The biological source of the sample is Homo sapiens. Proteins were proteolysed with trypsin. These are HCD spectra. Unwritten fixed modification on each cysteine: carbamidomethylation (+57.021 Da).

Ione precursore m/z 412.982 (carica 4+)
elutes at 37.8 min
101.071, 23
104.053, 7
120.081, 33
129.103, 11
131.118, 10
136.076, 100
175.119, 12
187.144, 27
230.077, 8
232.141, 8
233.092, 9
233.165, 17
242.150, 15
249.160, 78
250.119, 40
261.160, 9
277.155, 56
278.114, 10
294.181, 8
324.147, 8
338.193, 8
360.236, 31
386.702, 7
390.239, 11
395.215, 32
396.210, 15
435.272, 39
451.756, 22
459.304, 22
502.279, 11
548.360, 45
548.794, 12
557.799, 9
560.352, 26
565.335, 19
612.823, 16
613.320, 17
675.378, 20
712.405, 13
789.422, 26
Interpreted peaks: y3 (360.236), y4 (459.304), y5 (560.352), y6 (675.378), y6(2+) (338.193), y7 (789.422), y7(2+) (395.215), y8(2+) (451.756), y9(2+) (502.279), b2 (277.155), b3 (390.239), y1-H2O (129.103), y7-NH3(2+) (386.702), y10-NH3(2+) (557.799), a2 (249.160), ND internal (230.077), LQ internal (242.150), immonium Q (101.071), immonium Y (136.076)
Shortlist:
1. LYLQQTLNDTVGRK 99%
PTMs: none; Elemental formula: C72H121N21O23; Theoretical neutral mass: 1647.8944 Da; Bonds covered: 9 of 13; Source protein: Hypoxia-inducible factor 1-alpha inhibitor (HIF1AN, Q9NWT6); Residues: 144-157; Species: Homo sapiens; Order taken from the database: L1-Y2, G12-K14